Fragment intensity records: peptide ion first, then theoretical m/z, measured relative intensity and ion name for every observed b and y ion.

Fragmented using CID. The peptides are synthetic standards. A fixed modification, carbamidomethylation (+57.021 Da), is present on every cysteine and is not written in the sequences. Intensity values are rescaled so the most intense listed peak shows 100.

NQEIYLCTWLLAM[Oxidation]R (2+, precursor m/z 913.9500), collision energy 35
- mz[322.154]=8 "y2"
- mz[372.151]=18 "b3"
- mz[393.191]=36 "y3"
- mz[453.747]=1 "y7++"
- mz[485.235]=21 "b4"
- mz[506.276]=49 "y4"
- mz[533.762]=1 "y8++"
- mz[619.360]=35 "y5"
- mz[648.299]=14 "b5"
- mz[671.836]=1 "y10++"
- mz[728.378]=4 "y11++"
- mz[761.383]=23 "b6"
- mz[805.439]=38 "y6"
- mz[856.929]=8 "y13++"
- mz[906.487]=20 "y7"
- mz[921.413]=3 "b7"
- mz[1022.461]=11 "b8"
- mz[1066.517]=80 "y8"
- mz[1179.601]=56 "y9"
- mz[1208.541]=16 "b9"
- mz[1321.625]=36 "b10"
- mz[1342.665]=100 "y10"
- mz[1434.709]=43 "b11"
- mz[1455.749]=17 "y11"
- mz[1505.746]=10 "b12"
- mz[1584.791]=13 "y12"
- mz[1652.781]=8 "b13"

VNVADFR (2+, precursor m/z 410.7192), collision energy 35
- mz[175.119]=2 "y1"
- mz[214.119]=80 "b2"
- mz[254.629]=1 "y4++"
- mz[304.164]=4 "y5++"
- mz[313.187]=43 "b3"
- mz[322.187]=44 "y2"
- mz[361.185]=4 "y6++"
- mz[384.224]=7 "b4"
- mz[437.214]=42 "y3"
- mz[499.251]=22 "b5"
- mz[508.251]=100 "y4"
- mz[607.320]=94 "y5"
- mz[646.320]=1 "b6"
- mz[721.363]=12 "y6"

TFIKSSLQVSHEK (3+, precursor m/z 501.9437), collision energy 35
- mz[147.113]=1 "y1"
- mz[207.111]=1 "y3++"
- mz[245.655]=1 "b4++"
- mz[249.123]=17 "b2"
- mz[250.627]=3 "y4++"
- mz[276.155]=3 "y2"
- mz[289.171]=1 "b5++"
- mz[300.161]=4 "y5++"
- mz[332.687]=1 "b6++"
- mz[362.207]=3 "b3"
- mz[364.190]=4 "y6++"
- mz[389.229]=2 "b7++"
- mz[413.214]=4 "y3"
- mz[420.732]=2 "y7++"
- mz[453.258]=8 "b8++"
- mz[464.248]=3 "y8++"
- mz[546.308]=2 "b10++"
- mz[571.812]=17 "y10++"
- mz[577.334]=2 "b5"
- mz[599.315]=24 "y5"
- mz[614.838]=3 "b11++"
- mz[628.354]=100 "y11++"
- mz[664.366]=3 "b6"
- mz[679.359]=6 "b12++"
- mz[701.888]=9 "y12++"
- mz[727.373]=8 "y6"
- mz[777.451]=5 "b7"
- mz[840.457]=1 "y7"
- mz[905.509]=5 "b8"
- mz[927.489]=1 "y8"
- mz[1004.578]=1 "b9"
- mz[1014.521]=3 "y9"
- mz[1091.609]=1 "b10"
- mz[1142.616]=1 "y10"
- mz[1228.668]=1 "b11"

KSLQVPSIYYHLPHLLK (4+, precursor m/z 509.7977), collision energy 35
- mz[147.113]=1 "y1"
- mz[187.144]=1 "y3++"
- mz[203.136]=1 "y5+++"
- mz[216.134]=1 "b2"
- mz[229.142]=4 "b4++"
- mz[260.197]=1 "y2"
- mz[278.676]=6 "b5++"
- mz[286.517]=1 "y7+++"
- mz[304.200]=1 "y5++"
- mz[327.203]=2 "b6++"
- mz[329.218]=2 "b3"
- mz[340.871]=1 "y8+++"
- mz[360.742]=2 "y6++"
- mz[370.719]=1 "b7++"
- mz[373.281]=1 "y3"
- mz[395.226]=4 "y9+++"
- mz[427.261]=1 "b8++"
- mz[429.271]=2 "y7++"
- mz[432.920]=1 "y10+++"
- mz[439.571]=1 "b11+++"
- mz[457.277]=29 "b4"
- mz[494.282]=100 "y12+++"
- mz[510.340]=1 "y4"
- mz[527.305]=2 "y13+++"
- mz[555.303]=1 "b14+++"
- mz[556.345]=33 "b5"
- mz[590.324]=1 "b10++"
- mz[592.335]=14 "y9++"
- mz[607.393]=3 "y5"
- mz[607.686]=3 "y15+++"
- mz[630.693]=3 "b16+++"
- mz[648.877]=3 "y10++"
- mz[658.854]=1 "b11++"
- mz[692.393]=9 "y11++"
- mz[715.396]=1 "b12++"
- mz[720.477]=1 "y6"
- mz[740.919]=84 "y12++"
- mz[853.514]=1 "b8"
- mz[854.483]=2 "y14++"
- mz[857.536]=1 "y7"
- mz[888.993]=1 "b15++"
- mz[954.541]=1 "y16++"
- mz[1316.700]=1 "b11"

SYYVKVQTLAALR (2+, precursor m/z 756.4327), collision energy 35
- mz[251.103]=6 "b2"
- mz[288.203]=2 "y2"
- mz[359.240]=5 "y3"
- mz[414.166]=31 "b3"
- mz[430.277]=11 "y4"
- mz[434.732]=1 "b7++"
- mz[436.272]=1 "y8++"
- mz[485.256]=6 "b8++"
- mz[500.319]=20 "y9++"
- mz[513.234]=11 "b4"
- mz[541.798]=1 "b9++"
- mz[543.361]=9 "y5"
- mz[549.853]=14 "y10++"
- mz[577.316]=1 "b10++"
- mz[631.385]=28 "y11++"
- mz[641.329]=4 "b5"
- mz[644.409]=22 "y6"
- mz[669.377]=1 "b12++"
- mz[712.917]=5 "y12++"
- mz[740.398]=15 "b6"
- mz[772.468]=63 "y7"
- mz[868.456]=5 "b7"
- mz[871.536]=100 "y8"
- mz[969.504]=2 "b8"
- mz[999.631]=58 "y9"
- mz[1082.588]=4 "b9"
- mz[1098.699]=17 "y10"
- mz[1153.625]=3 "b10"
- mz[1224.662]=2 "b11"
- mz[1261.763]=5 "y11"
- mz[1337.746]=3 "b12"

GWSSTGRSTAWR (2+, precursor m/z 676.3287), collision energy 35
- mz[244.108]=98 "b2"
- mz[331.140]=22 "b3"
- mz[361.198]=12 "y2"
- mz[366.675]=6 "b7++"
- mz[388.712]=18 "y6++"
- mz[410.191]=4 "b8++"
- mz[417.222]=10 "y7++"
- mz[418.172]=3 "b4"
- mz[432.235]=20 "y3"
- mz[467.746]=11 "y8++"
- mz[496.233]=11 "b10++"
- mz[511.262]=23 "y9++"
- mz[519.220]=13 "b5"
- mz[533.283]=32 "y4"
- mz[620.315]=59 "y5"
- mz[647.818]=35 "y11++"
- mz[732.342]=19 "b7"
- mz[776.416]=33 "y6"
- mz[819.374]=7 "b8"
- mz[833.438]=3 "y7"
- mz[920.422]=16 "b9"
- mz[934.485]=8 "y8"
- mz[991.459]=48 "b10"
- mz[1021.517]=2 "y9"
- mz[1108.549]=77 "y10"
- mz[1177.538]=100 "b11"

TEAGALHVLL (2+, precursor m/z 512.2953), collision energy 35
- mz[231.098]=46 "b2"
- mz[245.186]=7 "y2"
- mz[302.135]=12 "b3"
- mz[333.221]=1 "y6++"
- mz[340.672]=3 "b7++"
- mz[344.254]=2 "y3"
- mz[359.156]=2 "b4"
- mz[390.206]=15 "b8++"
- mz[397.250]=4 "y8++"
- mz[430.193]=4 "b5"
- mz[446.748]=75 "b9++"
- mz[461.771]=1 "y9++"
- mz[481.313]=13 "y4"
- mz[543.277]=3 "b6"
- mz[594.397]=14 "y5"
- mz[665.434]=5 "y6"
- mz[680.336]=7 "b7"
- mz[722.456]=26 "y7"
- mz[779.405]=22 "b8"
- mz[793.493]=100 "y8"
- mz[892.489]=28 "b9"
- mz[922.536]=1 "y9"

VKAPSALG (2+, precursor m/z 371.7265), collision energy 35
- mz[189.123]=7 "y2"
- mz[228.171]=16 "b2"
- mz[260.160]=1 "y3"
- mz[277.668]=1 "b6++"
- mz[299.208]=4 "b3"
- mz[334.211]=100 "b7++"
- mz[347.193]=2 "y4"
- mz[396.261]=1 "b4"
- mz[444.245]=5 "y5"
- mz[483.293]=2 "b5"
- mz[515.282]=33 "y6"
- mz[554.330]=23 "b6"
- mz[643.377]=4 "y7"
- mz[667.414]=3 "b7"

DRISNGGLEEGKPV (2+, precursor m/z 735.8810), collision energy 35
- mz[215.139]=14 "y2"
- mz[272.135]=4 "b2"
- mz[343.234]=4 "y3"
- mz[350.672]=1 "b7++"
- mz[385.219]=6 "b3"
- mz[386.216]=1 "y7++"
- mz[400.255]=8 "y4"
- mz[414.727]=1 "y8++"
- mz[443.237]=1 "y9++"
- mz[471.736]=1 "b9++"
- mz[472.251]=8 "b4"
- mz[500.259]=1 "y10++"
- mz[529.298]=11 "y5"
- mz[536.257]=2 "b10++"
- mz[543.775]=1 "y11++"
- mz[564.768]=1 "b11++"
- mz[586.294]=14 "b5"
- mz[600.317]=4 "y12++"
- mz[628.815]=18 "b12++"
- mz[643.316]=7 "b6"
- mz[658.341]=3 "y6"
- mz[677.341]=29 "b13++"
- mz[678.367]=72 "y13++"
- mz[700.337]=15 "b7"
- mz[771.425]=1 "y7"
- mz[813.421]=38 "b8"
- mz[828.446]=1 "y8"
- mz[885.468]=4 "y9"
- mz[942.464]=72 "b9"
- mz[999.511]=2 "y10"
- mz[1071.506]=87 "b10"
- mz[1086.543]=2 "y11"
- mz[1128.528]=78 "b11"
- mz[1199.627]=2 "y12"
- mz[1256.623]=100 "b12"
- mz[1355.728]=1 "y13"

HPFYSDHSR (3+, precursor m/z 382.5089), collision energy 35
- mz[118.063]=1 "b2++"
- mz[175.119]=1 "y1"
- mz[200.109]=10 "y3++"
- mz[235.119]=6 "b2"
- mz[257.622]=1 "y4++"
- mz[262.151]=7 "y2"
- mz[273.129]=1 "b4++"
- mz[301.138]=2 "y5++"
- mz[316.645]=1 "b5++"
- mz[374.158]=5 "b6++"
- mz[382.187]=1 "b3"
- mz[382.670]=1 "y6++"
- mz[399.210]=6 "y3"
- mz[442.688]=3 "b7++"
- mz[456.204]=12 "y7++"
- mz[486.204]=1 "b8++"
- mz[504.730]=100 "y8++"
- mz[514.237]=3 "y4"
- mz[545.251]=2 "b4"
- mz[601.269]=5 "y5"
- mz[632.283]=1 "b5"
- mz[747.310]=3 "b6"
- mz[764.332]=9 "y6"
- mz[911.401]=1 "y7"